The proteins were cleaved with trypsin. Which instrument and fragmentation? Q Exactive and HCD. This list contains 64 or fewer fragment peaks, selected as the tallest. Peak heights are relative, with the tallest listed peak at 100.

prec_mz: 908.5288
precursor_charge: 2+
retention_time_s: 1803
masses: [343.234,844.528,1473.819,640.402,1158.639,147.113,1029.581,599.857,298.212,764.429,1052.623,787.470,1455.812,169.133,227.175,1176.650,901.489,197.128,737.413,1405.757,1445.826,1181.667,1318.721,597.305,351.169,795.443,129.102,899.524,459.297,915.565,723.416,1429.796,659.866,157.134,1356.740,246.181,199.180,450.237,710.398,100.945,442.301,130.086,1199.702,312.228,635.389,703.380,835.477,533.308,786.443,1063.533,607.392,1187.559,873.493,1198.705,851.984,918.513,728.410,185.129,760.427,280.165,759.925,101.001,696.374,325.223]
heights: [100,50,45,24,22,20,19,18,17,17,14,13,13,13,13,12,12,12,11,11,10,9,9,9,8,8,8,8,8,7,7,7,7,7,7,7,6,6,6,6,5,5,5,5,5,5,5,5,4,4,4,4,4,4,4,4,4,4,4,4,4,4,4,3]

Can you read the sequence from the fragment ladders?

The 2+ precursor ion, m/z 908.5288, has neutral mass 1815.043 Da.

Series: y; read from: C-terminus; start: water plus a proton (19.018):
y1 147.113: +128.095 = K
y2 246.181: +99.068 = V
y3 343.234: +97.053 = P
y4 442.301: +99.067 = V
y6 640.402: +198.101 = possibly P + T
y7 787.470: +147.068 = F
y8 915.565: +128.095 = K
y9 1052.623: +137.058 = H
y10 1181.667: +129.044 = E
y11 1318.721: +137.054 = H
y12 1405.757: +87.036 = S
Delta mass, final y ion to intact peptide (MH+): 410.29 = a gap of unknown composition

The b series is read from the N-terminus and starts from a proton (1.007):
b2 227.175: +226.168 = possibly L/I + L/I
b3 298.212: +71.037 = A
b? 635.389: +337.177 = a gap of unknown composition
b? 764.429: +129.040 = E
b? 901.489: +137.060 = H
b? 1029.581: +128.092 = K
b? 1176.650: +147.069 = F
b? 1473.819: +297.169 = a gap of unknown composition
Going from the last b ion to the whole peptide (MH+ minus water): 324.22 = a gap of unknown composition

Joining the ladders at b 298.212 and y 1405.757: 113.09 = L/I

Reading, N- to C-terminus: <gap 226.168>ALSHEHKF<gap 198.101>VPVK (unresolved stretches are given as masses). Read L as L or I.

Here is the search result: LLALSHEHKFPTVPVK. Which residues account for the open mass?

226.168: LL, 226.168 by calculation
198.101: PT, 198.100 by calculation
Whole peptide: calculated 1815.041 Da, measured 1815.043.

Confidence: confident
Labelled peaks: y1 147.113; y2 246.181; y3 343.234; y4 442.301; y6 640.402; y7 787.470; y8 915.565; y9 1052.623; y10 1181.667; y11 1318.721; y11++ 659.866; y12 1405.757; y12++ 703.380; y13++ 759.925; y14++ 795.443; y15++ 851.984; b2 227.175; b3 298.212; b6 635.389; b7 764.429; b8 901.489; b9 1029.581; b10 1176.650; b13 1473.819; b13++ 737.413; b15++ 835.477; y1-H2O 129.102; y1-NH3 130.086; y3-H2O 325.223; y14-H2O++ 786.443; b10-H2O 1158.639; b12-H2O 1356.740; b13-H2O 1455.812; b13-H2O++ 728.410; a2 199.180; a6 607.392; a8 873.493; a13 1445.826; parent-H2O++ 899.524; int(LA-CO) 157.134; int(VP-CO) 169.133; int(LA) 185.129; int(VP) 197.128; y13++ M+1 760.427